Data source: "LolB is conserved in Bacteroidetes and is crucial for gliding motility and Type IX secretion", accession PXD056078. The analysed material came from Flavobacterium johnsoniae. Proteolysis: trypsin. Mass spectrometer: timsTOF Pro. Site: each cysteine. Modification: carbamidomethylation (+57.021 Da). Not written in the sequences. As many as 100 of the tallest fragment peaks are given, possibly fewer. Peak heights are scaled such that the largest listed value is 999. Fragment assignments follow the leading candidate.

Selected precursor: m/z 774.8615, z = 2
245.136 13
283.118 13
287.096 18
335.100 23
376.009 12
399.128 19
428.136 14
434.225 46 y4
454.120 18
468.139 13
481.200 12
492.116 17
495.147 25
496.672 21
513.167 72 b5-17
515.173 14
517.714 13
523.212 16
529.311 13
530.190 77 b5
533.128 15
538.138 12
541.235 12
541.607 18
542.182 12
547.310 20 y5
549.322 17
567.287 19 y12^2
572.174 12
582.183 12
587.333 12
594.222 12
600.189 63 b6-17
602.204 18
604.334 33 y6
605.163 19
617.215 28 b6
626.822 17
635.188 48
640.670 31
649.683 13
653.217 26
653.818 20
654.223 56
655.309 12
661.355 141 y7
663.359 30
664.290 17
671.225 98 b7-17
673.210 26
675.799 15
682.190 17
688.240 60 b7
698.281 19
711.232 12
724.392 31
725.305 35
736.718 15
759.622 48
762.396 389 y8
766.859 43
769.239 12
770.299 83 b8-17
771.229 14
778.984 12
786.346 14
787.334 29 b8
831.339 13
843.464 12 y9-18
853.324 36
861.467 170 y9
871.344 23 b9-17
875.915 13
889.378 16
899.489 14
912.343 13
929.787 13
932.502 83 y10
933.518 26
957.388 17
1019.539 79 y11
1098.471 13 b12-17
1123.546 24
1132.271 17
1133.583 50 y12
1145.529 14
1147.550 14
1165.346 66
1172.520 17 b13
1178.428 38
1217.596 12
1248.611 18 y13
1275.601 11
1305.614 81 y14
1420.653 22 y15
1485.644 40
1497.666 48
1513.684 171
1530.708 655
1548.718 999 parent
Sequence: QDGN(deam)NSAVTGGIGTEK
Assignment confidence: 0.98
Alternative assignments: nothing close
PTMs: deamidation on N4; Theoretical neutral mass: 1547.7063 Da; Precursor error: +1.4 ppm; Matched intensity: 54%; Cleavages seen: 13 of 15; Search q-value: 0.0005; Source protein: DUF3570 domain-containing protein (SAMN05444388_12510, A0A1M5W928); Protein positions: 46-61